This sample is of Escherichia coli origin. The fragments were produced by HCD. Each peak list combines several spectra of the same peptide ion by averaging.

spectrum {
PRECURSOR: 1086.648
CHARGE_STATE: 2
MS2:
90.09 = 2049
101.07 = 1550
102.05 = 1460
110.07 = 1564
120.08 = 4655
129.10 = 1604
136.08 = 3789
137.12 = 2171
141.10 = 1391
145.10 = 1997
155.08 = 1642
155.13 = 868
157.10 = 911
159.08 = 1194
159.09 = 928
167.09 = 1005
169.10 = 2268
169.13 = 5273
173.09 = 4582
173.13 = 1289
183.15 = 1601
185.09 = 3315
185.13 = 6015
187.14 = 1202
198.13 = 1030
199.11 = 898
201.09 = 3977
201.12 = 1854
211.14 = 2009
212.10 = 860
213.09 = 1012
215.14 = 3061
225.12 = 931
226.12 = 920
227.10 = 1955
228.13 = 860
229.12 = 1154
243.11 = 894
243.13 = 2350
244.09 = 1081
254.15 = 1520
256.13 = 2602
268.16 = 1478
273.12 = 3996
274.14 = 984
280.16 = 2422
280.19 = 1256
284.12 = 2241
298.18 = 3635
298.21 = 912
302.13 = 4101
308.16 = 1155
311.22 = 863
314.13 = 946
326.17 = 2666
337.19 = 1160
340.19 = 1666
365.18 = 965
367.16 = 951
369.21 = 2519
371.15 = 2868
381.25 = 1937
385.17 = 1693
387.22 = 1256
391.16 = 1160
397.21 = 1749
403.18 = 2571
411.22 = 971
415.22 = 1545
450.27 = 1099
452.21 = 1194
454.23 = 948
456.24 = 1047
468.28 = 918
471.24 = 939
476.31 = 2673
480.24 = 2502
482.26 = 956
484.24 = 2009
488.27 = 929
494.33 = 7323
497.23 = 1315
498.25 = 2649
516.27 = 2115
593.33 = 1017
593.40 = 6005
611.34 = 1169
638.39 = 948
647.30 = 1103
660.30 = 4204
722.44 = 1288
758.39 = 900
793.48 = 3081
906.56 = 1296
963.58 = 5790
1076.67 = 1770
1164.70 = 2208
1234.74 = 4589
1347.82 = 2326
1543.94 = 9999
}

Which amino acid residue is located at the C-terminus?
R (arginine).

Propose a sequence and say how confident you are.
LTTAELPVIASLGIAEVPVIR(+10), probability 99%

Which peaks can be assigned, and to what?
102.05 (imm(E)), 185.13 (y1), 187.14 (a2), 215.14 (b2), 256.13 (int. TTA-H2O), 274.14 (int. TTA), 284.12 (int. TAE-H2O), 298.18 (b3-H2O), 298.21 (y2), 302.13 (int. TAE), 308.16 (int. EVP-H2O), 326.17 (int. EVP), 340.19 (int. ELP), 369.21 (b4-H2O), 381.25 (int. PVIA), 387.22 (b4), 397.21 (int. AEVP), 403.18 (int. TTAE), 411.22 (int. AELP), 415.22 (int. TAEL), 468.28 (int. PVIAS), 488.27 (a5), 494.33 (y4), 498.25 (b5-H2O), 516.27 (b5), 593.40 (y5), 611.34 (b6-H2O), 722.44 (y6), 793.48 (y7), 906.56 (y8), 963.58 (y9), 1076.67 (y10), 1234.74 (y12), 1347.82 (y13), 1543.94 (y15)

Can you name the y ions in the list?
y1, y2, y4, y5, y6, y7, y8, y9, y10, y12, y13 and y15.

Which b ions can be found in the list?
b2, b4 and b5.